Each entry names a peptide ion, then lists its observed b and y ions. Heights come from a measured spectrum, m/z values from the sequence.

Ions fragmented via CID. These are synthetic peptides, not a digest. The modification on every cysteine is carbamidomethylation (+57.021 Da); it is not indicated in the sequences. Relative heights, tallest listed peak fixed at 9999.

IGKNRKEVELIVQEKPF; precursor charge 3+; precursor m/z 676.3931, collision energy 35
	883.020 [9999] b15++
	640.888 [4648] b11++
	818.973 [3183] b14++
	263.139 [2043] y2
	754.451 [1971] b13++
	747.404 [1749] y6
	584.346 [1728] b10++
	690.422 [1167] b12++
	527.804 [826] b9++
	860.488 [788] y7
	648.335 [704] y5
	520.277 [537] y4
	973.572 [375] y8
	463.283 [362] b8++
	864.986 [308] y14++
	391.234 [306] y3
	1054.600 [273] b9
	1280.769 [273] b11
	1379.837 [265] b12
	826.489 [262] b7
	697.447 [224] b6
	1167.684 [211] b10
	925.558 [201] b8
	569.352 [161] b5
	957.544 [150] y16++
	413.748 [133] b7++
	1102.614 [121] y9
	349.227 [95] b6++
	374.205 [84] y6++
	931.547 [82] b16++
	601.345 [68] y10++
	929.033 [56] y15++
	1201.683 [55] y10
	807.964 [44] y13++
	430.747 [40] y7++
	1507.896 [35] b13
	487.289 [34] y8++
	299.208 [21] b3
	1330.725 [18] y11
	1636.938 [10] b14
	285.180 [9] b5++
	207.129 [2] b4++

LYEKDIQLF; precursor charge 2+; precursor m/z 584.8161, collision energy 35
	502.277 [9999] b8++
	890.462 [8827] b7
	892.477 [5073] y7
	1003.546 [4506] b8
	279.170 [3137] y2
	445.735 [2614] b7++
	762.403 [2364] b6
	277.155 [2160] b2
	763.435 [1898] y6
	407.229 [1155] y3
	406.197 [765] b3
	534.292 [550] b4
	166.086 [420] y1
	649.319 [412] b5
	520.313 [357] y4
	1055.541 [353] y8
	446.742 [298] y7++
	528.274 [273] y8++
	635.340 [163] y5
	381.705 [95] b6++
	325.163 [5] b5++

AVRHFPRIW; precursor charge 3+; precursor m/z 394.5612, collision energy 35
	571.335 [9999] y4
	464.273 [6689] b4
	306.174 [4809] b5++
	359.705 [3728] y5++
	286.171 [1722] y4++
	232.640 [1037] b4++
	489.293 [990] b8++
	506.285 [863] y7++
	432.751 [820] b7++
	718.404 [627] y5
	611.341 [560] b5
	555.820 [394] y8++
	205.097 [388] y1
	474.282 [345] y3
	327.214 [325] b3
	428.235 [135] y6++
	318.181 [101] y2
	171.113 [78] b2
	354.701 [65] b6++
	164.111 [20] b3++
	855.462 [9] y6

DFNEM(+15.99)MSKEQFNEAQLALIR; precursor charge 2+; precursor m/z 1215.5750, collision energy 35
	1174.658 [9999] y10
	1158.062 [6137] y19++
	1431.759 [4621] y12
	1027.506 [3320] y17++
	1027.589 [3320] y9
	1302.716 [3166] y11
	1646.646 [2724] b13
	1646.886 [2724] y14
	784.264 [2524] b6
	784.504 [2524] y7
	1559.854 [1774] y13
	962.985 [1356] y16++
	1128.434 [1288] b9
	1128.519 [1288] b19++
	913.547 [1027] y8
	585.408 [892] y5
	713.467 [886] y6
	1777.927 [864] y15
	472.324 [845] y4
	1256.492 [762] b10
	1084.527 [658] y18++
	889.467 [564] y15++
	871.296 [454] b7
	1403.561 [441] b11
	999.391 [422] b8
	506.188 [384] b4
	401.287 [376] y3
	1958.826 [349] b16
	823.827 [338] b13++
	823.947 [338] y14++
	1845.742 [291] b15
	1517.604 [281] b12
	780.431 [261] y13++
	1717.683 [234] b14
	923.375 [229] b15++
	859.345 [210] b14++
	653.224 [178] b5
	1015.435 [171] b17++
	759.305 [132] b12++
	702.284 [117] b11++
	1924.962 [102] y16
	716.383 [55] y12++
	377.146 [36] b3

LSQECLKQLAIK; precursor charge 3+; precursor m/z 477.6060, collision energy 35
	659.363 [9999] y11++
	615.847 [8764] y10++
	551.818 [1355] y9++
	201.123 [818] b2
	487.297 [226] y8++
	572.377 [171] y5
	458.225 [146] b4
	350.739 [96] y6++
	444.318 [85] y4
	731.339 [83] b6
	618.255 [79] b5
	642.853 [75] b11++
	147.113 [63] y1
	586.311 [62] b10++
	407.281 [58] y7++
	331.234 [57] y3
	550.792 [47] b9++
	260.197 [42] y2
	1171.614 [42] b10
	700.472 [40] y6
	286.692 [24] y5++
	973.586 [23] y8
	430.221 [22] b7++
	494.250 [17] b8++
	329.182 [17] b3
	859.434 [16] b7
	987.493 [9] b8
	813.556 [7] y7
	1102.629 [4] y9

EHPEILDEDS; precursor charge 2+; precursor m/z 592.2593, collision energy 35
	539.738 [9999] b9++
	719.372 [4206] b6
	963.442 [3308] b8
	834.399 [2217] b7
	606.288 [1960] b5
	465.146 [1825] y4
	578.230 [1588] y5
	360.190 [1501] b6++
	221.077 [1215] y2
	482.225 [1057] b8++
	1078.469 [1042] b9
	917.410 [643] y8
	350.119 [484] y3
	267.109 [471] b2
	493.204 [461] b4
	691.314 [433] y6
	527.738 [408] y9++
	417.703 [118] b7++
	364.162 [70] b3
	820.357 [28] y7
	1054.469 [8] y9

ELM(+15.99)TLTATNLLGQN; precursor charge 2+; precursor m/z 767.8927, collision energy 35
	931.484 [9999] y9
	830.437 [6132] y8
	604.301 [5429] b5
	705.349 [4148] b6
	1217.645 [3906] b11
	759.400 [3596] y7
	658.352 [3073] y6
	1104.561 [2293] b10
	318.141 [1876] y3
	877.434 [1836] b8
	431.225 [1400] y4
	544.309 [1002] y5
	1145.616 [918] y11
	1402.725 [676] b13
	991.477 [636] b9
	1044.568 [558] y10
	776.386 [402] b7
	390.169 [379] b3
	1274.666 [341] b12
	491.217 [210] b4
	261.119 [110] y2
	243.134 [58] b2
	1292.651 [53] y12

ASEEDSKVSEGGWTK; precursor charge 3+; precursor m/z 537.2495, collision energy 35
	726.336 [9999] y13++
	661.815 [7328] y12++
	769.852 [3337] y14++
	548.283 [3213] y5
	597.293 [2817] y11++
	764.357 [2729] y7
	677.325 [1814] y6
	747.316 [1124] b7
	382.682 [1085] y7++
	491.261 [834] y4
	846.384 [774] b8
	467.212 [741] b9++
	423.696 [684] b8++
	432.217 [668] y8++
	417.162 [614] b4
	863.426 [611] y8
	496.264 [521] y9++
	374.161 [486] b7++
	619.221 [369] b6
	159.076 [364] b2
	560.244 [346] b11++
	732.318 [325] b14++
	434.240 [311] y3
	933.416 [302] b9
	248.160 [275] y2
	288.119 [262] b3
	588.754 [171] b12++
	274.645 [135] y5++
	339.166 [123] y6++
	539.780 [81] y10++
	681.794 [77] b13++
	246.134 [63] y4++
	1062.459 [30] b10
	532.189 [19] b5
	1078.553 [8] y10

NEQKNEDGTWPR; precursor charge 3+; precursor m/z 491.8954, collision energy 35
	615.797 [9999] y10++
	616.320 [9999] y5
	458.194 [4611] b8++
	458.251 [4611] y3
	429.683 [2438] b7++
	272.172 [2026] y2
	244.093 [1495] b2
	500.246 [1434] b4
	372.151 [1393] b3
	372.170 [1393] b6++
	551.767 [1280] y9++
	508.718 [1222] b9++
	731.347 [815] y6
	559.299 [604] y4
	680.318 [561] y11++
	280.153 [422] y4++
	430.698 [414] y7++
	229.629 [384] y3++
	601.757 [317] b10++
	743.332 [301] b6
	858.359 [274] b7
	307.648 [217] b5++
	614.289 [213] b5
	1016.428 [182] b9
	974.433 [172] y8
	308.664 [151] y5++
	915.380 [151] b8
	366.177 [149] y6++
	175.119 [111] y1
	860.390 [90] y7
	650.284 [88] b11++

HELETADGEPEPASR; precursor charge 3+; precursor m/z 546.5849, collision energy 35
	328.672 [9999] y6++
	656.336 [7670] y6
	491.709 [5468] b9++
	982.411 [3930] b9
	430.241 [2026] y4
	681.320 [987] b6
	796.347 [920] b7
	509.235 [650] b4
	427.188 [494] b8++
	853.369 [493] b8
	540.236 [388] b10++
	610.283 [386] b5
	479.217 [286] y9++
	604.757 [263] b11++
	215.624 [205] y4++
	421.704 [199] y8++
	559.283 [162] y5
	341.164 [159] b6++
	514.736 [159] y10++
	393.193 [138] y7++
	732.318 [118] b14++
	398.677 [111] b7++
	785.379 [101] y7
	1208.507 [97] b11
	688.802 [84] b13++
	380.193 [69] b3
	262.151 [57] y2
	333.188 [50] y3
	842.400 [46] y8
	653.283 [40] b12++
	565.260 [26] y11++
	686.323 [22] y13++
	957.427 [14] y9
	305.645 [13] b5++
	280.145 [13] y5++
	175.119 [9] y1
	267.109 [8] b2
	1028.464 [4] y10
	750.844 [3] y14++

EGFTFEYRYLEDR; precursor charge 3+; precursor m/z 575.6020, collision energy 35
	645.809 [9999] y9++
	507.754 [4960] y7++
	419.188 [4133] y3
	696.333 [3418] y10++
	426.222 [2197] y6++
	695.336 [1197] y5
	290.146 [1030] y2
	532.273 [991] y4
	769.867 [666] y11++
	175.119 [304] y1
	266.640 [233] y4++
	348.172 [163] y5++
	798.378 [88] y12++
	597.267 [85] b9++
	775.844 [81] b12++
	515.735 [78] b8++
	718.330 [76] b11++
	334.140 [76] b3
	1014.500 [72] y7
	435.187 [66] b4
	653.809 [50] b10++
	851.437 [42] y6
	874.362 [37] b7
	187.071 [34] b2
	711.298 [30] b6
	572.275 [25] y8++
	210.098 [21] y3++
	1290.611 [11] y9
	1030.463 [4] b8
	582.256 [2] b5

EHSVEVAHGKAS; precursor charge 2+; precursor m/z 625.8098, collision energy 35
	573.289 [9999] b11++
	984.511 [9350] y10
	537.770 [6679] b10++
	798.410 [5561] y8
	499.262 [4035] y5
	570.299 [3862] y6
	669.368 [3852] y7
	561.289 [3269] y11++
	582.252 [2849] b5
	267.109 [2807] b2
	897.479 [2678] y9
	889.416 [2622] b8
	752.357 [2119] b7
	681.320 [1164] b6
	362.203 [890] y4
	473.723 [862] b9++
	946.438 [676] b9
	354.141 [668] b3
	305.182 [244] y3
	453.209 [230] b4
	376.682 [185] b7++
	492.759 [121] y10++
	445.212 [86] b8++

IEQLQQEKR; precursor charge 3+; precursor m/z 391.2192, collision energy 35
	529.783 [9999] y8++
	243.134 [5141] b2
	371.193 [997] b3
	303.214 [926] y2
	216.632 [569] y3++
	560.315 [385] y4
	484.277 [274] b4
	175.119 [270] y1
	688.374 [200] y5
	280.661 [181] y4++
	432.257 [181] y3
	152.111 [145] y2++
	499.269 [97] b8++
	612.335 [75] b5
	869.436 [59] b7
	801.458 [45] y6
	740.394 [22] b6
	929.516 [1] y7